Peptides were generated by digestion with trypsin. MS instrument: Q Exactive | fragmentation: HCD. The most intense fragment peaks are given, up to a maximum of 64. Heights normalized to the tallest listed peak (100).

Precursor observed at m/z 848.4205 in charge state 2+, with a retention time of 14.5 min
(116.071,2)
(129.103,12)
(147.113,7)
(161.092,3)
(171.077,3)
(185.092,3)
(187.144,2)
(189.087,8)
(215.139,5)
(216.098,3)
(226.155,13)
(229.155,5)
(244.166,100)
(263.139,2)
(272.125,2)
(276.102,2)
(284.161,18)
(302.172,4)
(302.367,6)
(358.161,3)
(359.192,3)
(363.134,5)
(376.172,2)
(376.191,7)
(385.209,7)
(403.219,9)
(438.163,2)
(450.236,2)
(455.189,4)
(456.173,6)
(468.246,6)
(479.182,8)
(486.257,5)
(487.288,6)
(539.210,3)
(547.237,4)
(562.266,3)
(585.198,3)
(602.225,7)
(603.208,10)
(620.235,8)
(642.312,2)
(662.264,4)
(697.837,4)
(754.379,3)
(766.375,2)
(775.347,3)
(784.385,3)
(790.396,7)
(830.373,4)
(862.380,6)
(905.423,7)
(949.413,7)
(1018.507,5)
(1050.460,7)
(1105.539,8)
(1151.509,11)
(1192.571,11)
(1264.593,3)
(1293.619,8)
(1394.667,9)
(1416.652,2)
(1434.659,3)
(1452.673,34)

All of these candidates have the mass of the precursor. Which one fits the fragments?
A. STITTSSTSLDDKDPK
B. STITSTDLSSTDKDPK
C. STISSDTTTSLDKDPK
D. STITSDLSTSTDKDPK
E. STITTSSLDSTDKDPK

It is E, STITTSSLDSTDKDPK. The counts of b and y ions that match are 15 for A, 14 for B, 10 for C, 13 for D and 17 for E.

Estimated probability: 99%
Interpreted peaks: 129.103 (y1-H2O), 147.113 (y1), 161.092 (a2), 171.077 (b2-H2O), 187.144 (int. TI-CO), 189.087 (b2), 215.139 (int. TI), 226.155 (y2-H2O), 244.166 (y2), 284.161 (b3-H2O), 302.172 (b3), 359.192 (y3), 385.209 (b4-H2O), 403.219 (b4), 486.257 (b5-H2O), 487.288 (y4), 697.837 (y13^2+), 754.379 (y14^2+), 790.396 (y7), 905.423 (y8), 1018.507 (y9), 1105.539 (y10), 1192.571 (y11), 1293.619 (y12), 1394.667 (y13), 1434.659 (b14-H2O), 1452.673 (b14)